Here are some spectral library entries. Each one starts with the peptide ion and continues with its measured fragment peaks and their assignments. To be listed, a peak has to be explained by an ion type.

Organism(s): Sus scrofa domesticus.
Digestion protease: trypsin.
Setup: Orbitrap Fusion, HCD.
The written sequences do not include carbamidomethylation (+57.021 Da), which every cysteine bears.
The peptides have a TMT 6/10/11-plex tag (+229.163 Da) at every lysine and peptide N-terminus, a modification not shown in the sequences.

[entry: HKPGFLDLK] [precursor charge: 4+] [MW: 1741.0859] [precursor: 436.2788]
• 110.0712:33 <immonium H>
• 120.0807:53 <immonium F>
• 184.1179:7 <b1²⁺>
• 230.1699:100 <whole tag>
• 293.5251:5 <b4³⁺>
• 302.1484:4 <internal PGF>
• 339.2338:8 <a1>
• 362.7467:70 <b2²⁺>
• 367.2292:22 <b1>
• 376.2753:70 <y1>
• 439.7839:37 <b4²⁺>
• 489.3592:31 <y2>
• 513.3179:14 <b5²⁺>
• 586.3734:4 <y3-H2O>
• 604.3854:23 <y3>
• 627.3734:7 <b7²⁺>
Match confidence: 0.99

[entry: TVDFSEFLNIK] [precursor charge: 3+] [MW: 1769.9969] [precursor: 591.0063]
• 102.0549:10 <immonium E>
• 120.0807:100 <immonium F>
• 230.1699:53 <whole tag>
• 331.2173:8 <b1>
• 359.2496:4 <y1-NH3>
• 376.2754:97 <y1>
• 430.2855:9 <b2>
• 489.3595:26 <y2>
• 545.3121:47 <b3>
• 586.3759:12 <y3-NH3>
• 603.4022:31 <y3>
• 692.3810:15 <b4>
• 699.4612:4 <y4-NH3>
• 716.4876:7 <y4>
• 761.4012:21 <b5-H2O>
• 779.4118:15 <b5>
• 880.4583:16 <a6>
• 890.4451:8 <b6-H2O>
• 908.4539:51 <b6>
• 1027.5269:7 <a7>
• 1055.5225:13 <b7>
Match confidence: 0.99

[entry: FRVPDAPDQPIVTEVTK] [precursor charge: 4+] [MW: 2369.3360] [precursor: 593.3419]
• 101.0708:3 <immonium Q>
• 102.0549:2 <immonium E>
• 120.0806:4 <immonium F>
• 173.1282:2 <internal VT-CO>
• 183.1125:5 <internal VT-H2O>
• 183.1489:15 <internal PI-CO>
• 201.1230:4 <internal VT>
• 203.1023:5 <internal TE-CO>
• 211.1439:3 <internal PI>
• 213.0866:5 <internal PD>
• 230.1699:19 <whole tag>
• 231.0972:6 <internal TE>
• 312.1550:3 <internal VPD>
• 341.1454:2 <internal PDQ>
• 376.2754:32 <y1>
• 422.7473:18 <b5²⁺>
• 477.3231:51 <y2>
• 555.2997:3 <b8-H2O²⁺>
• 564.3056:83 <b8²⁺>
• 576.3913:25 <y3>
• 619.3298:2 <b9-H2O²⁺>
• 619.8232:7 <b9-NH3²⁺>
• 628.3345:100 <b9²⁺>
• 676.8607:16 <b10²⁺>
• 687.4232:2 <y4-H2O>
• 705.4336:8 <y4>
• 719.4049:6 <y11-H2O²⁺>
• 733.4028:15 <b11²⁺>
• 782.9371:3 <b12²⁺>
• 783.4380:3 <b12²⁺+i>
• 806.4806:16 <y5>
• 824.4520:3 <b13-H2O²⁺>
• 827.4603:2 <b5-NH3>
• 844.4859:8 <b5>
• 898.4936:3 <b6-NH3>
• 905.5488:9 <y6>
• 915.5235:4 <b6>
• 1127.6019:7 <b8>
• 1255.6597:5 <b9>
Match confidence: 0.99

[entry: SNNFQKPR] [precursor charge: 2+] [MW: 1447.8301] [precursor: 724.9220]
• 175.1182:9 <y1>
• 230.1694:49 <whole tag>
• 255.1447:3 <y2-NH3>
• 272.1708:13 <y2>
• 289.2059:6 <a1>
• 317.2013:10 <b1>
• 431.2421:7 <b2>
• 517.2913:4 <a3>
• 545.2845:7 <b3>
• 566.8227:3 <y7²⁺>
• 589.3388:21 <b6²⁺>
• 612.4027:3 <y3-NH3>
• 629.4294:7 <y3>
• 664.3566:6 <a4>
• 692.3566:6 <b4>
• 715.9113:13 <parent-H2O²⁺>
• 716.4079:100 <parent-NH3²⁺>
• 757.4848:6 <y4>
• 820.4136:11 <b5>
• 904.5549:7 <y5>
• 1001.5731:5 <y6-NH3>
• 1018.5945:6 <y6>
• 1132.6415:9 <y7>
• 1177.6685:4 <b6>
Match confidence: 0.99

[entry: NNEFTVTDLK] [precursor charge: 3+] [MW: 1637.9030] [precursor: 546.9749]
• 102.0549:8 <immonium E>
• 120.0806:47 <immonium F>
• 173.1282:12 <internal TV-CO>
• 201.1229:14 <internal TV>
• 230.1698:85 <whole tag>
• 344.2125:10 <b1>
• 376.2750:100 <y1>
• 458.2554:28 <b2>
• 489.3589:72 <y2>
• 559.3019:21 <a3>
• 587.2969:69 <b3>
• 604.3845:35 <y3>
• 705.4320:42 <y4>
• 706.3696:12 <a4>
• 734.3647:32 <b4>
• 807.4163:12 <a5>
• 817.4007:45 <b5-H2O>
• 835.4114:29 <b5>
Match confidence: 0.99